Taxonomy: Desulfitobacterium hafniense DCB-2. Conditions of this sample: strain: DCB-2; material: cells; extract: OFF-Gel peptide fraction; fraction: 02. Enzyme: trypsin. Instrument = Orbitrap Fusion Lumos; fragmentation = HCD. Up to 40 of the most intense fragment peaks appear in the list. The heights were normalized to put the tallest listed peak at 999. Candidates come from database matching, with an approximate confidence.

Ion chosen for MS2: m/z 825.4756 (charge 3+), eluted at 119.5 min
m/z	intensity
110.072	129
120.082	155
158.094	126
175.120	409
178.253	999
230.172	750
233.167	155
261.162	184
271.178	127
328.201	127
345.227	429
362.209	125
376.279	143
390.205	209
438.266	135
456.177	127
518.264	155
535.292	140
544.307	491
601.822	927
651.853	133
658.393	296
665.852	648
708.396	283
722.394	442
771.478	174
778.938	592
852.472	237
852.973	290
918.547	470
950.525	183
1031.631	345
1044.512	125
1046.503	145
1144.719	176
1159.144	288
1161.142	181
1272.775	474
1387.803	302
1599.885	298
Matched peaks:
y1 +R: 175.120
y3 +GL: 345.227
y6 +LAE: 658.393
y7 +I: 771.478
y8 +F: 918.547
y9 +L: 1031.631
y10 +L: 1144.719
y11 +Q: 1272.775
y12 +D: 1387.803
y14 +PD: 1599.885
b1 +(+229.16)-C(+57.02): 390.205
b2 +Q: 518.264
b3++ +K(+229.16): 438.266
b5++ +PD: 544.307
b6++ +D: 601.822
b7++ +Q: 665.852
b8++ +L: 722.394
b9++ +L: 778.938
b10++ +F: 852.472
y1-NH3: 158.094
y2-NH3: 271.178
y3-NH3: 328.201
a1: 362.209
LF-CO internal: 233.167
LF internal: 261.162
PDDQ internal: 456.177
F immonium: 120.082
tag ion: 230.172
b10++ 13C: 852.973
Likeliest peptide: (+229.16)-C(+57.02)QK(+229.16)PDDQLLFILAEGLR (secure)
Elemental formula: C105[13C]8H186N26[15N]2O31S | Calculated monoisotopic mass: 2473.3769 Da | Bond coverage: 12 of 16 | Protein: Carbamoyl phosphate synthase large chain (carB, B8FT10) | Location: 430-446 | Protein's organism: Desulfitobacterium hafniense